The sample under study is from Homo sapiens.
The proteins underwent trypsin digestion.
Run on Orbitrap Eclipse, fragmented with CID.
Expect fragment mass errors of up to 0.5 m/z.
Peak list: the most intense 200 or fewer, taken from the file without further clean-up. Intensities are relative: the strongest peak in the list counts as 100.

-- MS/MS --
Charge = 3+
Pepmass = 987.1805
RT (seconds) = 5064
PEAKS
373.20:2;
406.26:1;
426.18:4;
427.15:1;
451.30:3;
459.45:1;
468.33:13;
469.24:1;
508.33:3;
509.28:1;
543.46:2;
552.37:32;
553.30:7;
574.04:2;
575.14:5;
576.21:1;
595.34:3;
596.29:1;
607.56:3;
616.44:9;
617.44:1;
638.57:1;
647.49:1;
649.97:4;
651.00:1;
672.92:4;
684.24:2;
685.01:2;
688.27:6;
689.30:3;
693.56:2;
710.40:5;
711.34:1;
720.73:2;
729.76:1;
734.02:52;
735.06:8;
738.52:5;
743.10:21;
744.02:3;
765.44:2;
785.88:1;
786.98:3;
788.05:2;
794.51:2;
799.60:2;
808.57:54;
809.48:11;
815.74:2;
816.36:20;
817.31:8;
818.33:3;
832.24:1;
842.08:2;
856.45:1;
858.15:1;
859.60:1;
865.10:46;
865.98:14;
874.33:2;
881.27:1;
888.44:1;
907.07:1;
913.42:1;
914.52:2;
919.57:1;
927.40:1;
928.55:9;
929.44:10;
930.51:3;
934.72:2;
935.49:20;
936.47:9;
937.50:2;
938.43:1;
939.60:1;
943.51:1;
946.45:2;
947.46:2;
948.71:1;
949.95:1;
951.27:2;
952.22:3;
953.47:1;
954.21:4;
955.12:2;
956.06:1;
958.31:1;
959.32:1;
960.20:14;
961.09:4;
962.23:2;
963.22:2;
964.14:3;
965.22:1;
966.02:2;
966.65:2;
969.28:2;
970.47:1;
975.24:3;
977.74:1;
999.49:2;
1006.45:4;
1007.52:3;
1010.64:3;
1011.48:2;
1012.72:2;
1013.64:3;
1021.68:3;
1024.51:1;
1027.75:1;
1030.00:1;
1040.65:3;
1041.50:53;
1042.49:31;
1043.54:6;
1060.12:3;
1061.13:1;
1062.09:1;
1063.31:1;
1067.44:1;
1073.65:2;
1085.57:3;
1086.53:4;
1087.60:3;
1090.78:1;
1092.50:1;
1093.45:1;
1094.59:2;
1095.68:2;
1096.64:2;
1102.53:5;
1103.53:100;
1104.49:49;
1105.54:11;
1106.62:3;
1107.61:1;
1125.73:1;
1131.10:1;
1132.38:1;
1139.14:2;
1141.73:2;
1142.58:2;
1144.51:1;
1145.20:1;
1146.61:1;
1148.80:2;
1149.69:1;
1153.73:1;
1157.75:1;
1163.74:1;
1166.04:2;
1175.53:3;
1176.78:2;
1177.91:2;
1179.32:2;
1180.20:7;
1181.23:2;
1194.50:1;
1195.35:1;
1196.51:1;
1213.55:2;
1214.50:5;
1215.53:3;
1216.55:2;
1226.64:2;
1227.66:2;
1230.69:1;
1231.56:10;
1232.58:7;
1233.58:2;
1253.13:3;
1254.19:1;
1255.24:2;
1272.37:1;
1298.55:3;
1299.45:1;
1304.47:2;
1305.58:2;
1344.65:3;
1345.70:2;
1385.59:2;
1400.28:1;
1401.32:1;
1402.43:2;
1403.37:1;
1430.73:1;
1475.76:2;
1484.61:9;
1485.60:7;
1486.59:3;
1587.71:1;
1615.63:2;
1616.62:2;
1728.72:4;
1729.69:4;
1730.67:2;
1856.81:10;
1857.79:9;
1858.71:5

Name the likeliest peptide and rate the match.
* [TMTpro]-TFPDYLPC[Carbamidomethyl]SVMLQPAPQDSGK[TMTpro] (very strong)

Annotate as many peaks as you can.
451.30 y(1) | 468.33 y(6)^2 | 508.33 y(2) | 509.28 y(2) isotope | 552.37 y(8)^2 | 595.34 y(3) | 596.29 y(3) isotope | 616.44 y(9)^2 | 672.92 y(10)^2 | 710.40 y(4) | 711.34 y(4) isotope | 734.02 b(10)-H2O^2 | 738.52 y(11)^2 | 743.10 b(10)^2 | 808.57 b(11)^2 | 865.10 b(12)^2 | 928.55 b(5) | 929.44 b(13)^2 | 935.49 y(6) | 936.47 y(6) isotope | 960.20 y(15)^2 | 1006.45 y(7) | 1041.50 b(6) | 1042.49 b(6) isotope | 1085.57 y(8)-H2O | 1086.53 y(8)-NH3 | 1087.60 y(8)-NH3 isotope | 1103.53 y(8) | 1104.49 y(8) isotope | 1231.56 y(9) | 1232.58 y(9) isotope | 1298.55 b(8) | 1299.45 b(8) isotope | 1344.65 y(10) | 1345.70 y(10) isotope | 1475.76 y(11) | 1484.61 b(10) | 1485.60 b(10) isotope | 1615.63 b(11) | 1616.62 b(11) isotope | 1728.72 b(12) | 1729.69 b(12) isotope | 1856.81 b(13) | 1857.79 b(13) isotope

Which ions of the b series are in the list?
b5, b6, b8, b10, b11, b12 and b13.

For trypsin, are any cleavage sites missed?
It has none.